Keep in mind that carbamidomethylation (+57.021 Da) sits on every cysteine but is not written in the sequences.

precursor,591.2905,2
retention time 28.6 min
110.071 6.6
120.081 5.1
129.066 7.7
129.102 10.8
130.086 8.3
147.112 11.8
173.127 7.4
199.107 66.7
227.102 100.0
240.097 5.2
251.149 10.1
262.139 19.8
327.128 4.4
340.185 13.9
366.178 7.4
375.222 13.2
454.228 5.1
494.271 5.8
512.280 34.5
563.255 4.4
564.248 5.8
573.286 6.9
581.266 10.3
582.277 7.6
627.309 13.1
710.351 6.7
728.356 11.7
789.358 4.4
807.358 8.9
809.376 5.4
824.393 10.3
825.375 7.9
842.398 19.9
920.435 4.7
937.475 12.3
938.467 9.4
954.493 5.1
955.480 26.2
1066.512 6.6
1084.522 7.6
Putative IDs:
#1 PEINTN(+0.98)HLDK - 99%
Mods: deamidation on N6
Molecular formula: C50H80N14O19
Calculated mass: 1180.5724 Da
Precursor error: -5.0 ppm
Cleavages seen: 9 of 9
Protein: Isopentenyl-diphosphate Delta-isomerase 1 (IDI1, Q13907)
Position in protein: 2-11
Organism: Homo sapiens
Residues the ladder does not order: none
Peak annotations: 147.112 y(1) | 262.139 y(2) | 375.222 y(3) | 512.280 y(4) | 627.309 y(5) | 728.356 y(6) | 842.398 y(7) | 955.480 y(8) | 1084.522 y(9) | 227.102 b(2) | 340.185 b(3) | 454.228 b(4) | 807.358 b(7) | 920.435 b(8) | 129.102 y(1)-H2O | 130.086 y(1)-NH3 | 494.271 y(4)-H2O | 824.393 y(7)-H2O | 825.375 y(7)-NH3 | 937.475 y(8)-H2O | 1066.512 y(9)-H2O | 199.107 a(2) | 251.149 int(HL) | 366.178 int(N(+0.98)HL) | 110.071 imm(H)

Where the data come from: The sample was prepared from Homo sapiens. Digestion enzyme: trypsin. MS/MS fragmentation: HCD.